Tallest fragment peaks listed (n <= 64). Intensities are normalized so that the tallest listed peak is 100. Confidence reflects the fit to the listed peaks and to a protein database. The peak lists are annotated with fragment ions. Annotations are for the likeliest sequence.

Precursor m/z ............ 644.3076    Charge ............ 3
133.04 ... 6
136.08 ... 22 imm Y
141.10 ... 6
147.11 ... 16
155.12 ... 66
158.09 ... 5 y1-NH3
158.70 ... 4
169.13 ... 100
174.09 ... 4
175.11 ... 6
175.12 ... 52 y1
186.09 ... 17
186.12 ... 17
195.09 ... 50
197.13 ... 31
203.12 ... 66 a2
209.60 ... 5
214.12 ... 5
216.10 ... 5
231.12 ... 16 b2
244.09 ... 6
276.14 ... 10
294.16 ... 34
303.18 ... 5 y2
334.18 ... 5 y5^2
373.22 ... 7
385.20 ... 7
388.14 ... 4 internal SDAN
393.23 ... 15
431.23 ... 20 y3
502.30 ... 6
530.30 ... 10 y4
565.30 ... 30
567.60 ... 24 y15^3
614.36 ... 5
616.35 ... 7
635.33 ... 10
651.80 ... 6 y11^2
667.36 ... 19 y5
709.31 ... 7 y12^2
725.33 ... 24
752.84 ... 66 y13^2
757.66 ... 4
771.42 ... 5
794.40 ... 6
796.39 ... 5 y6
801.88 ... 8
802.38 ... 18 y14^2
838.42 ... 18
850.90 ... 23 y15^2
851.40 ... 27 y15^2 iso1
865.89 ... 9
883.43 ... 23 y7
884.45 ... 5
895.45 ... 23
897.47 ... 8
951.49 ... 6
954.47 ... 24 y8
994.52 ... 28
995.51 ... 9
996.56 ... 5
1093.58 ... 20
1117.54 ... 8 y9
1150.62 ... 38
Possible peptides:
1) VMPVSDANYASEHVQQR - 99%
Chemical formula: C81H127N25O28S | Theoretical neutral mass: 1929.9003 Da | Precursor mass error: +0.3 ppm | Matched intensity: 40% | Cleavages seen: 14 of 16 | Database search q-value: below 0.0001 | Source protein: Calponin-homology (CH) domain-containing protein (TRIADDRAFT_58131, B3S0Y6) | Precursor neutral mass: 1929.901 Da

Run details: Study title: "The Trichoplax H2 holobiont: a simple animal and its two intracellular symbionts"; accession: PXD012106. Sample origin: Trichoplax sp. H2. Recorded for this sample: material: whole animals. Digested with trypsin. MS2 spectra: HCD, acquired on Q Exactive.